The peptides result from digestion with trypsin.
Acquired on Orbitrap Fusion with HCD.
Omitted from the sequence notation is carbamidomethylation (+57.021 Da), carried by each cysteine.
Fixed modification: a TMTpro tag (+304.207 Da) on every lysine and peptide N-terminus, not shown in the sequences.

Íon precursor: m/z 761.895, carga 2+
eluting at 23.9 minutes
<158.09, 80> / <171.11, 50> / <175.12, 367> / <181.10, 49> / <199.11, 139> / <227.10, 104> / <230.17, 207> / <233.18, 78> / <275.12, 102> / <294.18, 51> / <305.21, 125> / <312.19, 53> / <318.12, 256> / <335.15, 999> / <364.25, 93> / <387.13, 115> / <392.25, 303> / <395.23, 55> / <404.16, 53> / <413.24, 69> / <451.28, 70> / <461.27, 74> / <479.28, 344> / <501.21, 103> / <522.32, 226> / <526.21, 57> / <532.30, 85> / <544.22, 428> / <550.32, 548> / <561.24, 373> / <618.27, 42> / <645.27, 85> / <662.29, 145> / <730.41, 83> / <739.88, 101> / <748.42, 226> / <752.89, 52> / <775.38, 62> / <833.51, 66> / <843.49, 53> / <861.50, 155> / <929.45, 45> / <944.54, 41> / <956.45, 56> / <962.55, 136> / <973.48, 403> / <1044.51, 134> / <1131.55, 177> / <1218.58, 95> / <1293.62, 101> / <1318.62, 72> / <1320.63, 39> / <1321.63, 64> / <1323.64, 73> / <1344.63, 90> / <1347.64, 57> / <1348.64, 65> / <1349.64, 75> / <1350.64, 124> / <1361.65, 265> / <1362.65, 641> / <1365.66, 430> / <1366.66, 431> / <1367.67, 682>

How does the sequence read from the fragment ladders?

The precursor m/z of 761.895 at charge 2+ translates to a neutral mass of 1521.775 Da.

y ladder, read from the C-terminal end, beginning with water plus a proton (19.018):
y1 175.12: +156.10 = R
y2 335.15: +160.03 = C(+57.02)
y4 561.24: +226.09 = a gap that could be E + P
y5 662.29: +101.05 = T
y6 775.38: +113.09 = L/I
y8 973.48: +198.10 = a gap that could be P + T
y9 1044.51: +71.03 = A
y10 1131.55: +87.04 = S
Last y -> MH+ (whole peptide): 391.23 = S with the terminal +304.21

b ladder, read from the N-terminal end, beginning with a proton (1.007):
b1 392.25: +391.24 = S with the terminal +304.21
b2 479.28: +87.03 = S
b3 550.32: +71.04 = A
b5 748.42: +198.10 = a gap that could be P + T
b6 861.50: +113.08 = L/I
b7 962.55: +101.05 = T

Together the steps give SSA<198.10>LT<226.09>CR, with each open stretch written as its mass. L = Leu or Ile.

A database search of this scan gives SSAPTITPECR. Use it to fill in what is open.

198.10: PT, 198.100 by calculation
226.09: PE, 226.095 by calculation
Its calculated mass is 1521.778 Da, and the precursor gives 1521.775.

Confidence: 0.99
Assigned peaks: y1-NH3 at 158.09, internal-PT-CO at 171.11, y1 at 175.12, internal-PT-H2O at 181.10, internal-PT at 199.11, internal-PE at 227.10, internal-PTI-H2O at 294.18, intact tag at 305.21, internal-PTI at 312.19, y2-NH3 at 318.12, y2 at 335.15, a1 at 364.25, internal-PEC at 387.13, b1 at 392.25, internal-PTIT at 413.24, a2 at 451.28, b2-H2O at 461.27, b2 at 479.28, a3 at 522.32, b3-H2O at 532.30, y4-NH3 at 544.22, b3 at 550.32, y4 at 561.24, y5-NH3 at 645.27, y5 at 662.29, b5-H2O at 730.41, b5 at 748.42, precursor-H2O^2+ at 752.89, y6 at 775.38, a6 at 833.51, b6-H2O at 843.49, b6 at 861.50, b7-H2O at 944.54, y8-NH3 at 956.45, b7 at 962.55, y8 at 973.48, y9 at 1044.51, y10 at 1131.55